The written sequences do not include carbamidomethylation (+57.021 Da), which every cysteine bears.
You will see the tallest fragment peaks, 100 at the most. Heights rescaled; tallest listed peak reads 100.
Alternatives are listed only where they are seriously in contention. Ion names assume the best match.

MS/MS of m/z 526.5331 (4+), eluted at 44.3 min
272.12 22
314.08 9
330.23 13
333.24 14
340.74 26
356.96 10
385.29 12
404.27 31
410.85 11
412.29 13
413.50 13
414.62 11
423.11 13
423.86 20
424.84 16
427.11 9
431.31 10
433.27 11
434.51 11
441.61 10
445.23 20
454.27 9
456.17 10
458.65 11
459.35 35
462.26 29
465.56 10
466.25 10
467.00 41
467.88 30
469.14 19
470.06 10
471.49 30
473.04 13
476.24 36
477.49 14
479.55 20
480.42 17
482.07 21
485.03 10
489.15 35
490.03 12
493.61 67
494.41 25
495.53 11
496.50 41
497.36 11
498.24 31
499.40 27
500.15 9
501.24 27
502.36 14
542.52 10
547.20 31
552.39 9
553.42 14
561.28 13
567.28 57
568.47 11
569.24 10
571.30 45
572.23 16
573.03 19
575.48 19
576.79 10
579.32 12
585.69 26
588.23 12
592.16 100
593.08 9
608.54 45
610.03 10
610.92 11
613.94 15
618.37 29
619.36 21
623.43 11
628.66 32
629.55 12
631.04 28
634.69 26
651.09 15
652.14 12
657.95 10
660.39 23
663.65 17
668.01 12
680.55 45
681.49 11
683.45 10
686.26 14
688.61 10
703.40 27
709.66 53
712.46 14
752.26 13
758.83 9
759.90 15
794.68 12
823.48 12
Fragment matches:
404.27: y4
567.28: y5 +Y
680.55: y6 +L
709.66: y13^2
794.68: y15^2 +AV
592.16: y17^3 +GE
330.23: b4
686.26: b8
493.61: b11^2 +GEL
712.46: b15^2
498.24: b6-H2O
568.47: y5 isotope
681.49: y6 isotope
Peptide call: GGSQGEAVGELPRGKLYSLGK
Confidence in the match: 99%
Not ruled out: nothing close
PTMs: none; Chemical formula: C91H151N27O30; Theoretical neutral mass: 2102.1120 Da; Intensity explained: 23%; Bond coverage: 7 of 20; Protein: 2',3'-cyclic-nucleotide 3'-phosphodiesterase (Cnp, P16330); Location: 356-376; Precursor neutral mass: 2102.103 Da; Residues whose order the peaks leave open: G1-Q4, G5-E6, A7-V8, G9-L11, P12-K15, S18-K21

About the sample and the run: The study's record names Mus musculus and Rattus norvegicus. The study asks how secreted Noelin (olfactomedin) proteins organize an extracellular network that anchors AMPA-type glutamate receptors. Solubilized brain membrane fractions from wild-type and Noelin knockout mice were affinity-purified with antibodies against Noelin-1, a His tag or the AMPA receptor subunits GluA1-4, and the co-purified proteins were identified by mass spectrometry. Sample details: method: Orbitrap Elite, nanoLC-MS/MS, CID top-10, positive; genotype: wild type; treatment: affinity purification with anti-GluA1-4 antibody mix. Digestion protease: trypsin. Note that fragmentation was by CID. Expect fragment mass errors of up to 0.5 m/z.